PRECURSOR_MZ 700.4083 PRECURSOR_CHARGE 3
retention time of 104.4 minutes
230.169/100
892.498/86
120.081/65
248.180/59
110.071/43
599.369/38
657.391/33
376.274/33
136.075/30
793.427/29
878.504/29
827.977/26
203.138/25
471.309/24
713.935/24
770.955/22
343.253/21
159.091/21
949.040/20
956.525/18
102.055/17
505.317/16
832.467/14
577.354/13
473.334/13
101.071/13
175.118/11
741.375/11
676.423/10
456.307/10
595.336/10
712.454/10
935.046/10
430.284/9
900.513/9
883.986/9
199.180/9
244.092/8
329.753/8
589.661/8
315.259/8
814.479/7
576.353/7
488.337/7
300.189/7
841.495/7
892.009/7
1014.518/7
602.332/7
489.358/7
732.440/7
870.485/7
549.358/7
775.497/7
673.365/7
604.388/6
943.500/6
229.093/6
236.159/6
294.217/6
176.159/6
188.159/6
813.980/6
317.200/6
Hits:
1) (+229.16)-LQQLEDK(+229.16)LNNELLA (0.99)
Mods: a TMT 6/10/11-plex tag on the N-terminus and a TMT 6/10/11-plex tag on K7
Formula: C87[13C]8H161N21[15N]2O29
Error: -0.4 ppm
Share of listed intensity explained: 45%
Backbone bonds with an ion: 12 of 13
Source protein: Alpha-1-antiproteinase (SERPINA1, P34955)
Species: Bos taurus
Stretches of unproven order: L13-A14
What each peak is:
230.169	intact tag
892.498	b11^2
599.369	b3
657.391	b7^2
827.977	b10^2
203.138	y2
471.309	b2
713.935	b8^2
770.955	b9^2
343.253	b1
949.040	b12^2
956.525	b6
102.055	immonium E
101.071	immonium Q
712.454	b4
883.986	b11-NH3^2
315.259	a1
841.495	b5
602.332	int(EDK(+229.16))

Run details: The sample was taken from Bos taurus. BCA protein assay; 35 µg protein reduced (DTT), alkylated (IAA), acetone-precipitated, trypsin-digested; TMT sixplex labelling with pooled internal standard; DDA LC-MS/MS on Q Exactive. Recorded for this sample: material: serum. Digestion of the proteins employed trypsin. The data come from Q Exactive.